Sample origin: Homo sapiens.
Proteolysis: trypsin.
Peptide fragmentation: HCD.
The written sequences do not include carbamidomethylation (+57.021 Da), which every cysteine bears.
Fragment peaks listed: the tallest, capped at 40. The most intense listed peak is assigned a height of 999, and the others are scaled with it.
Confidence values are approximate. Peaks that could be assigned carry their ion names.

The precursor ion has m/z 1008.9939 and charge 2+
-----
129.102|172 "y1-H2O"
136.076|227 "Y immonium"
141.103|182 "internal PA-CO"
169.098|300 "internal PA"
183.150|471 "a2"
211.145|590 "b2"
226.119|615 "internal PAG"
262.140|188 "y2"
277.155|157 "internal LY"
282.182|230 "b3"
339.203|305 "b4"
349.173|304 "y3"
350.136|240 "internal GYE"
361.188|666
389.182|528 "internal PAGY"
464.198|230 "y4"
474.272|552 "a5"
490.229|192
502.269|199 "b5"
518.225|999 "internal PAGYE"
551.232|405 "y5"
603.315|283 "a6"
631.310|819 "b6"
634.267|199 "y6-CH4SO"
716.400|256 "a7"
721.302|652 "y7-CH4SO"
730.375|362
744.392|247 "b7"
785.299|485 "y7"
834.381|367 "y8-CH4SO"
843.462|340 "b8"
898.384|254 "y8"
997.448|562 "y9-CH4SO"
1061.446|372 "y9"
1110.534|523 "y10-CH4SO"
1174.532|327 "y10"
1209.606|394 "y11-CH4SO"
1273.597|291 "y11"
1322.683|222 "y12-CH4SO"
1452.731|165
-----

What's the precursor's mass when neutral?
Subtract 1.00728 from the m/z and multiply the result by 2: 2015.973 Da.

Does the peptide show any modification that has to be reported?
Yes, list oxidation on M13.

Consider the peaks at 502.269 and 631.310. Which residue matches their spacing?
Spacing 129.041 -> glutamate (E), residue mass 129.043.

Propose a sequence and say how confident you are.
LPAGYEIVLYISM[Oxidation]SDSDK, 99%